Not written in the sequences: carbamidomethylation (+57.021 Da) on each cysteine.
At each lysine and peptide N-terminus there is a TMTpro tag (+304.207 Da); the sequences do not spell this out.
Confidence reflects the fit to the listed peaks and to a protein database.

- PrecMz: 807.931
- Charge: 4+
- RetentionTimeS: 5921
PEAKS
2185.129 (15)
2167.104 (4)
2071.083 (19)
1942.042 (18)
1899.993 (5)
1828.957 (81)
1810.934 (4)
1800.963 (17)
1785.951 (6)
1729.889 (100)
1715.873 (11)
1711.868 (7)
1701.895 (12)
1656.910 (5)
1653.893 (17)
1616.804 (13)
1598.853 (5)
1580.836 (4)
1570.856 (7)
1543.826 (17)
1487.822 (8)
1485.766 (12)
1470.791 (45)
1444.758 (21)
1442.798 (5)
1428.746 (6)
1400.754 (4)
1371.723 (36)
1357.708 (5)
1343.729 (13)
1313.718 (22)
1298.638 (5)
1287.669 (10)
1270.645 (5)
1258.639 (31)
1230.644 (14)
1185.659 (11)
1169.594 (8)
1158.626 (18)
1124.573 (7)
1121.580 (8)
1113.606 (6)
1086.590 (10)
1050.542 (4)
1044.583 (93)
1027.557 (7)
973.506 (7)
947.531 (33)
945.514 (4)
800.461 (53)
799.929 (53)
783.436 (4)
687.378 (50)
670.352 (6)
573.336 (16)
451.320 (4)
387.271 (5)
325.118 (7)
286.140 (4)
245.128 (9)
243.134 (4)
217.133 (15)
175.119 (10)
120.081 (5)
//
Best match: LGDPAEYAHLVQMVIENPFLNGEVIR (99%)
Chemical formula: C140[13C]7H231N35[15N]2O42S | Intensity explained: 80% | Observed mass: 3227.695 Da
Annotation: [(1729.889, "b_13"), (1044.583, "y_9"), (1828.957, "b_14"), (800.461, "y_7"), (799.929, "b_12(2+)"), (687.378, "y_6"), (1470.791, "b_11"), (1371.723, "b_10"), (947.531, "y_8"), (1258.639, "b_9"), (2071.083, "b_16"), (1158.626, "y_10"), (1942.042, "b_15"), (1800.963, "a_14"), (573.336, "y_5"), (2185.129, "b_17"), (217.133, "internal PF-CO"), (1230.644, "a_9"), (1343.729, "a_10"), (1701.895, "a_13"), (175.119, "y_1"), (1287.669, "y_11"), (245.128, "internal PF"), (1121.580, "b_8"), (1711.868, "b_13-H2O"), (1570.856, "a_12"), (1027.557, "y_9-NH3"), (670.352, "y_6-NH3"), (1270.645, "y_11-NH3"), (120.081, "Imm-F"), (1598.853, "b_12"), (387.271, "y_3"), (1442.798, "a_11"), (783.436, "y_7-NH3"), (1400.754, "y_12"), (243.134, "internal IE"), (1050.542, "b_7"), (1810.934, "b_14-H2O"), (1580.836, "b_12-H2O"), (286.140, "internal GEV"), (2167.104, "b_17-H2O")]

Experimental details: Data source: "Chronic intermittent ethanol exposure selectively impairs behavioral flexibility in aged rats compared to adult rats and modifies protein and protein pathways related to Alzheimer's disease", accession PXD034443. The specimen is from Rattus norvegicus. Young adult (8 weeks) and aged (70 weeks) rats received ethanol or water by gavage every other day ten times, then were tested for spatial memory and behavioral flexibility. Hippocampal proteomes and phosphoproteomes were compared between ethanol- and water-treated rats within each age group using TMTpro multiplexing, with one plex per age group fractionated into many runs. The sample: material: hippocampus; time: young adult (8 weeks old at start); tmt mix: ethanol gavage and water gavage rats; fraction: 13. enzyme=trypsin. Spectra from Q Exactive HF.